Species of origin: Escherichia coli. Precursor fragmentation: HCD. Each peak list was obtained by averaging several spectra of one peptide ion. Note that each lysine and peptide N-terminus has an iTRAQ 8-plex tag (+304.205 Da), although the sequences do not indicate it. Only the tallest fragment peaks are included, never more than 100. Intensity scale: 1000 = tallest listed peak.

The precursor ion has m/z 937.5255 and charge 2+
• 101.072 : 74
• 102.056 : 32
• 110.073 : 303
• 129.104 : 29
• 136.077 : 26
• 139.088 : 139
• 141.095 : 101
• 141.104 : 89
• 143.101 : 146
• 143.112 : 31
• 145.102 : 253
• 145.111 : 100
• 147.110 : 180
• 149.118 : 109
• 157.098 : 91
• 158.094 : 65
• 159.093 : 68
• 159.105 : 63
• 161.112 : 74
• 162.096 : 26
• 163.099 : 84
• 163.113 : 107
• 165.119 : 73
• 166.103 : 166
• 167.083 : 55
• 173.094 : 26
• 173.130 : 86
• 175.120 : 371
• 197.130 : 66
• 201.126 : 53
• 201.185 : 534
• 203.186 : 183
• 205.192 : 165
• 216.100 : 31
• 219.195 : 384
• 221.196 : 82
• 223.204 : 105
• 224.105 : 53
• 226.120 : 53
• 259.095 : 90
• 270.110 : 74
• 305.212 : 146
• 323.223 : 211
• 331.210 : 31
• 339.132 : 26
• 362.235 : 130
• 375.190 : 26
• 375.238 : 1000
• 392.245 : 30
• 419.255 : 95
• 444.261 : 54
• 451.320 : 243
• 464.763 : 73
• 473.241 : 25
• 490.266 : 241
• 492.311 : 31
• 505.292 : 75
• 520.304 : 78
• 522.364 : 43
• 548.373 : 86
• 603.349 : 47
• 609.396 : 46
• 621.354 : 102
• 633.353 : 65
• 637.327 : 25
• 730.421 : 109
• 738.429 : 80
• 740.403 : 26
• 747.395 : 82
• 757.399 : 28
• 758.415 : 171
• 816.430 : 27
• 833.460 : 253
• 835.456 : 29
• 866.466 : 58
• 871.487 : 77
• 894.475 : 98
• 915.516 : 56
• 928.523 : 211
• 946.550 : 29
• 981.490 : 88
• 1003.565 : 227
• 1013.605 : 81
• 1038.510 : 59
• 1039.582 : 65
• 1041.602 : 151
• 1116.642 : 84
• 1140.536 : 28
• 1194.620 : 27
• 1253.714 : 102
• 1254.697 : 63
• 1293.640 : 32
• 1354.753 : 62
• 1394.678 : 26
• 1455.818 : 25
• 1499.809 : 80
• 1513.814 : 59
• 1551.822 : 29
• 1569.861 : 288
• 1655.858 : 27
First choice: GGTTHLGLPVFN[+0.9840]TVR
Match probability: 0.99
Molecular formula: C77[13C]7H136N23[15N]O24 | Theoretical neutral mass: 1873.0365 Da | Intensity explained: 42% | Bonds covered: 12 of 14 | Protein match: Succinate--CoA ligase [ADP-forming] subunit alpha (sucD, P0AGE9) | Protein positions: 44-58 | Organism: Escherichia coli
Assigned peaks:
| m/z | ion |
|---|---|
| 175.12 | y1 |
| 375.24 | y3 |
| 490.27 | y4 |
| 637.33 | y5 |
| 833.46 | y7 |
| 946.55 | y8 |
| 1003.57 | y9 |
| 1116.64 | y10 |
| 1253.71 | y11 |
| 1354.75 | y12 |
| 1455.82 | y13 |
| 362.24 | b1 |
| 419.26 | b2 |
| 520.30 | b3 |
| 621.35 | b4 |
| 758.42 | b5 |
| 871.49 | b6 |
| 928.52 | b7 |
| 464.76 | b7^2+ |
| 1041.60 | b8 |
| 1499.81 | b12 |
| 158.09 | y1-17 |
| 473.24 | y4-17 |
| 816.43 | y7-17 |
| 603.35 | b4-18 |
| 740.40 | b5-18 |
| 492.31 | a3 |
| 730.42 | a5 |
| 1013.61 | a8 |
| 110.07 | imm H |
| 305.21 | intact tag |
| 1254.70 | y11 M+1 |